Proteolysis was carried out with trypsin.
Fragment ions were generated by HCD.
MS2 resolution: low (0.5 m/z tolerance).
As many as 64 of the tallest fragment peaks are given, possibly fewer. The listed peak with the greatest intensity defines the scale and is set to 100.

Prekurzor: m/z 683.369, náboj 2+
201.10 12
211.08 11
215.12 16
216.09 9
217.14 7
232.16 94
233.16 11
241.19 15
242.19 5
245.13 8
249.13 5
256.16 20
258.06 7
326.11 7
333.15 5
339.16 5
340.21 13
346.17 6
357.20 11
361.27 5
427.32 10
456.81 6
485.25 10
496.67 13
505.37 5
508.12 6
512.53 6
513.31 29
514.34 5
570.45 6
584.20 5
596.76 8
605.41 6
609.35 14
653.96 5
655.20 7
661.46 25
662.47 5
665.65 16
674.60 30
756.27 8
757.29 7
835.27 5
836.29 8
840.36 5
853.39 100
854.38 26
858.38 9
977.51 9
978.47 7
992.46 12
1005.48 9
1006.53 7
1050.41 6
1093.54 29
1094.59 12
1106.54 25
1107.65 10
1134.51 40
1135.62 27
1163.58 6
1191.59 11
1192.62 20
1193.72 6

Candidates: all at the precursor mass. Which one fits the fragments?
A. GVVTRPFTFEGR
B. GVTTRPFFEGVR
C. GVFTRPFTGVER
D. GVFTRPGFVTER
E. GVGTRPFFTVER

Option A: GVVTRPFTFEGR. A count of matched b and y ions gives 19 for A, 5 for B, 4 for C, 4 for D and 4 for E.

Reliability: almost certain, 99%
Identified fragments: 232.16 [y2 +GR]; 361.27 [y3 +E]; 508.12 [y4 +F]; 609.35 [y5 +T]; 756.27 [y6 +F]; 853.39 [y7 +P]; 427.32 [y7²⁺]; 505.37 [y8²⁺ +R]; 605.41 [y10²⁺ +VT]; 256.16 [b3 +GVV]; 357.20 [b4 +T]; 513.31 [b5 +R]; 858.38 [b8 +PFT]; 1005.48 [b9 +F]; 1134.51 [b10 +E]; 1191.59 [b11 +G]; 215.12 [y2-NH3]; 836.29 [y7-NH3]; 992.46 [y8-NH3]; 1093.54 [y9-NH3]; 1192.62 [y10-NH3]; 339.16 [b4-H2O]; 340.21 [b4-NH3]; 485.25 [a5]; 977.51 [a9]; 1163.58 [a11]; 674.60 [prec-H2O²⁺]; 514.34 [b5 iso1]; 854.38 [y7 iso1]; 1006.53 [b9 iso1]; 1094.59 [y9-NH3 iso1]; 1135.62 [b10 iso1]; 1193.72 [y10-NH3 iso1]